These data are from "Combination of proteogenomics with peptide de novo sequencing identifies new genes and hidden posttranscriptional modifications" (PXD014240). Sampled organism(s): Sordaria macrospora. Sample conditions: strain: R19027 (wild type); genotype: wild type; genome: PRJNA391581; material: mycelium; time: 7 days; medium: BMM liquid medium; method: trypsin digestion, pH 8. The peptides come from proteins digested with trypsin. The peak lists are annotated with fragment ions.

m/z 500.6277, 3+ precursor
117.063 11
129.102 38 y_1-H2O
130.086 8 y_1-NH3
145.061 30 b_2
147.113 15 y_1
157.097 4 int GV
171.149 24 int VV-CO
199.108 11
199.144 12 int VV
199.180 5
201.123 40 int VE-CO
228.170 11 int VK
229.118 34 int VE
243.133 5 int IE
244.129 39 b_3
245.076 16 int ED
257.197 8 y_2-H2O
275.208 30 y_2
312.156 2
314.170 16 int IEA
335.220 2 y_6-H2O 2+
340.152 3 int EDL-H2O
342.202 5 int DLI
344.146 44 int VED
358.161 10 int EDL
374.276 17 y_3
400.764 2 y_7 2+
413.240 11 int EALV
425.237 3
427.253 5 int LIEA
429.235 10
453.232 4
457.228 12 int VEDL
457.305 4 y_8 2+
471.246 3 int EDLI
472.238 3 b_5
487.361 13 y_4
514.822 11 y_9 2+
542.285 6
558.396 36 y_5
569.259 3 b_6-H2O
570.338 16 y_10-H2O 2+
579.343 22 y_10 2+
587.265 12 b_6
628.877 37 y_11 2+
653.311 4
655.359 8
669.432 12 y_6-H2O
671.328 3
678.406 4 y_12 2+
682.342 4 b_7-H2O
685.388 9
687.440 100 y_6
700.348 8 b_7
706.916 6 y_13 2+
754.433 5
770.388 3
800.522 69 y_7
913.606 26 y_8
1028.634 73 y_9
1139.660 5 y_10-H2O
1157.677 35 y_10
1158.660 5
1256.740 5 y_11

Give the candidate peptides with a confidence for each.
* SGVVEDLIEALVKK - 0.99

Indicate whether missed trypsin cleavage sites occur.
Missed after K13; count 1.

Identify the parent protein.
ubiquitinyl hydrolase 1 (SMACR_02643, A0A8S9A397), residues 987 to 1000.

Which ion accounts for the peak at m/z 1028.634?
The signal at m/z 1028.634 is annotated y_9: the last 9 residues (DLIEALVKK), charge 1+.